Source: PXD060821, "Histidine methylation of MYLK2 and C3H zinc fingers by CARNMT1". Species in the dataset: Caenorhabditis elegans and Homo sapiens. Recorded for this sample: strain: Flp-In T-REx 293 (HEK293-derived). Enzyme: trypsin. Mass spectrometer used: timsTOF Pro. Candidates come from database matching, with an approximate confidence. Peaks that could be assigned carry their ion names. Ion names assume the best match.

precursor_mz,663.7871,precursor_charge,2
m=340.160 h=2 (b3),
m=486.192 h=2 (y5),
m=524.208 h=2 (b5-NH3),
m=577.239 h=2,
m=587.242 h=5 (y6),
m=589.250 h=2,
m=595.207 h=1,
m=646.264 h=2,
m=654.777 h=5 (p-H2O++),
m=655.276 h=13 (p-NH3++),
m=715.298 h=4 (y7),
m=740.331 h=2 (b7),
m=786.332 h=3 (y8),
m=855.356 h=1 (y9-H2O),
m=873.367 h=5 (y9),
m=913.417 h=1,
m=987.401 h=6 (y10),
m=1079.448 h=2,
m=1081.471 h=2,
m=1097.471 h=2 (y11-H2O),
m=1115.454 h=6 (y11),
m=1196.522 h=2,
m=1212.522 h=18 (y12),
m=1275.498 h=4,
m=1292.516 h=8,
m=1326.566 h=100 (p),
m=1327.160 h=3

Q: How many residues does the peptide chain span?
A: 13 amino acid residues.

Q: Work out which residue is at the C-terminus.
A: It is histidine (H).

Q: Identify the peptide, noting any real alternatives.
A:
- NPQNSAQTADGSH	99%

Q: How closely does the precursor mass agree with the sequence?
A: Expected m/z 663.7871; deviation 0.0 ppm.